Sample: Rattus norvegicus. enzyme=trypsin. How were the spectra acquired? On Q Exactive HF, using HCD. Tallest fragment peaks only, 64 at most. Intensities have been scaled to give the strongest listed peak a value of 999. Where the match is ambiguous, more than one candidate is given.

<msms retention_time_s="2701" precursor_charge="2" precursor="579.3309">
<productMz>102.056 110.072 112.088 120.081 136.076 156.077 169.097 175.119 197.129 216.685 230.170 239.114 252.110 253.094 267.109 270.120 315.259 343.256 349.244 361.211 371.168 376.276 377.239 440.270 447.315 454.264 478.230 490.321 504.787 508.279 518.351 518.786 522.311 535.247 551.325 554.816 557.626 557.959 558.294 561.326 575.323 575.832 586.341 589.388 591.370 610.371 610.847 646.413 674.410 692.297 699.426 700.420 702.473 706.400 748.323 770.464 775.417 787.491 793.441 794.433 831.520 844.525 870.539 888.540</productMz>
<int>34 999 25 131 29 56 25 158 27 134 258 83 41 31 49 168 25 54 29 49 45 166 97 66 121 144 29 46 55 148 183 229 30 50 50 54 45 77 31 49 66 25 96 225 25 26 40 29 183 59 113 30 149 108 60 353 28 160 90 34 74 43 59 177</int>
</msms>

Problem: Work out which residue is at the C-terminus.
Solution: N, asparagine.

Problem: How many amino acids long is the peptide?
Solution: Peptide length = 8 residues.

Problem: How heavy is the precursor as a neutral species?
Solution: In daltons, 1156.647, from (m/z − 1.00728) × 2.

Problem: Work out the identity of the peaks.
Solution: 270.12 y2, 371.17 y3, 377.24 b1, 561.33 b3, 674.41 b4, 787.49 b5, 888.54 b6, 252.11 y2-H2O, 253.09 y2-NH3, 349.24 a1, 646.41 a4, 110.07 imm. H, 120.08 imm. F, 230.17 whole tag

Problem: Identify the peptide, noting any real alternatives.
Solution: (+229.16)-FPSLLTHN, 95%